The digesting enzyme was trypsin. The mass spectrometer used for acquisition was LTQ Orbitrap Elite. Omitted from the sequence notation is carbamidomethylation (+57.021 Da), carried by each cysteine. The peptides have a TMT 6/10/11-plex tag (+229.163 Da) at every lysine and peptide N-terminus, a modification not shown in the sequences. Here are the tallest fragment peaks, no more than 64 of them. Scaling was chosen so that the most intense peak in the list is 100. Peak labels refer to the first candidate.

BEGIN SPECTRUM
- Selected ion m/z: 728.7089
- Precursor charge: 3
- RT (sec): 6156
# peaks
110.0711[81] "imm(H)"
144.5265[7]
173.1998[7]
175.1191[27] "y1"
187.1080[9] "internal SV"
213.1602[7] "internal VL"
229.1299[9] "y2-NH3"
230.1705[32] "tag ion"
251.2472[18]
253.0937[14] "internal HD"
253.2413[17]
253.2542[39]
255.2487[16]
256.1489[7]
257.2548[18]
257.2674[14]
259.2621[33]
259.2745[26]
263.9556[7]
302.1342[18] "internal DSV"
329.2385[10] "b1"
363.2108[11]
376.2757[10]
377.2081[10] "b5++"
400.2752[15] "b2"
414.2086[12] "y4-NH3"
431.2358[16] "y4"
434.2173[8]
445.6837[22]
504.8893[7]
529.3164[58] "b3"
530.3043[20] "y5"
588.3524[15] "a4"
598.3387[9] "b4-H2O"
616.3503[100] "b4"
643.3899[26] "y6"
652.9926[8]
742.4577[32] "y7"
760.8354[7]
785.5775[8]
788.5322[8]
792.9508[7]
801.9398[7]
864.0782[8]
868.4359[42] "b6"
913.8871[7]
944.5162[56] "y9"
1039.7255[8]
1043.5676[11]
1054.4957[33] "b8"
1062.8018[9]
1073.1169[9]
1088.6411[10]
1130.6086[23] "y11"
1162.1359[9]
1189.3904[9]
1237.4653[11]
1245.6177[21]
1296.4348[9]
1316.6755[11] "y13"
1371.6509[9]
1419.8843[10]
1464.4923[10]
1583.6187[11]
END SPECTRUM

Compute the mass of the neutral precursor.
2183.105 Da, calculated as (m/z − 1.00728) × 3.

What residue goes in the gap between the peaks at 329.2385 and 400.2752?
gap=71.0367; residue=alanine (A); residue mass=71.0371

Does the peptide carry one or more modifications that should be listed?
No, there is none to report.

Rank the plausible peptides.
VAESHDADSVSDVLVGQAR (high)

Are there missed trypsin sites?
None were missed.

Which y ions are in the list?
y1, y4, y5, y6, y7, y9, y11 and y13.

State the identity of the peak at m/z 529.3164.
m/z 529.3164 is due to b3, that is, the first 3 residues (VAE), charge 1+.

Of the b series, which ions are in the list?
b1, b2, b3, b4, b5, b6 and b8.